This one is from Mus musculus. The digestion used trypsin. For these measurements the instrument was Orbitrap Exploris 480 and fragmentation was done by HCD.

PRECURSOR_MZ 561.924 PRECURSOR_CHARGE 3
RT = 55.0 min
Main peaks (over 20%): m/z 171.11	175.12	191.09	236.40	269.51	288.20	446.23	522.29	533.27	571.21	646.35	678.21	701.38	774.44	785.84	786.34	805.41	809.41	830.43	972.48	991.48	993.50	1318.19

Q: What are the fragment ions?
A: y8 972.48, y5 533.27, y7 809.41, y14 2+ isotope 786.34, y1 175.12, y6 646.35, y4 446.23, y14 2+ 785.84, b2 171.11

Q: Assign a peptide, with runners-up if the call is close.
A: LGDSDSHYYISPSSR
Probability: 99%

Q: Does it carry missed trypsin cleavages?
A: None were missed.